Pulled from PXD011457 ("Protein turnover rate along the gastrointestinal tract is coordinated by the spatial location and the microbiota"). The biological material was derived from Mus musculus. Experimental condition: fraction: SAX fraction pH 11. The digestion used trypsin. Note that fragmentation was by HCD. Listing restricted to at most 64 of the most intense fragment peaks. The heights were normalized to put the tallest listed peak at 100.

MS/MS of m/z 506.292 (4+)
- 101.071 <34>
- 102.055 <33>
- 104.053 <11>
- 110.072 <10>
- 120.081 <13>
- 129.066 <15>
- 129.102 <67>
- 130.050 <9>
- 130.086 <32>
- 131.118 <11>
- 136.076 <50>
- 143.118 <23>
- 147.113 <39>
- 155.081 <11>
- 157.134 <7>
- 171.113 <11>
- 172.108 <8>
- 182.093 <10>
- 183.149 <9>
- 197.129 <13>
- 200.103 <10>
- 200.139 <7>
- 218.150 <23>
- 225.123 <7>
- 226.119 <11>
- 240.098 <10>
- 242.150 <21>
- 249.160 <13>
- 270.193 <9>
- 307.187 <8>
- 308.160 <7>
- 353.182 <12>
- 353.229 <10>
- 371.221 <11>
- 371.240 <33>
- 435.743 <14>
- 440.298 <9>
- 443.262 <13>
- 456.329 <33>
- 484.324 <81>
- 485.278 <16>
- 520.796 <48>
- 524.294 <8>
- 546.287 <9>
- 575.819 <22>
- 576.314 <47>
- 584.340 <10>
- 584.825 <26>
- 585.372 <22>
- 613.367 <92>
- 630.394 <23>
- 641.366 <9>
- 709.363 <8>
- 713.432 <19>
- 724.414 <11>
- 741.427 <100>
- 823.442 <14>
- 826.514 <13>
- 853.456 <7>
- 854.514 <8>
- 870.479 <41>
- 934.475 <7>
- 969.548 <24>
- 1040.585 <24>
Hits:
#1 RLTLEQLQAVEARAPQAK: almost certain, 99%
PTMs: none
Formula: C87H152N28O27
Monoisotopic mass: 2021.1382 Da
Share of listed intensity explained: 78%
Protein's organism: Mus musculus
Order not shown by the fragments: R1-L2, A12-A14, P15-Q16
What each peak is:
101.071  imm Q
102.055  imm E
129.102  y1-H2O+
130.086  y1-NH3+
143.118  int(AV-CO)
147.113  y1+
171.113  int(AV)
172.108  int(QA-CO)
200.103  int(QA)
200.139  y2-H2O+
218.150  y2+
226.119  int(PQ)
242.150  int(QL)
270.193  b2+
307.187  b5++
353.229  b3-H2O+
371.221  b6++
371.240  b3+
435.743  y8++
443.262  y4+
456.329  a4+
484.324  b4+
485.278  y9++
520.796  y10++
575.819  y11-H2O++
576.314  y11-NH3++
584.825  y11++
585.372  a5+
613.367  b5+
641.366  b11++
713.432  a6+
724.414  y7-NH3+
741.427  b6+
826.514  a7+
853.456  y8-NH3+
854.514  b7+
870.479  y8+
969.548  y9+
1040.585  y10+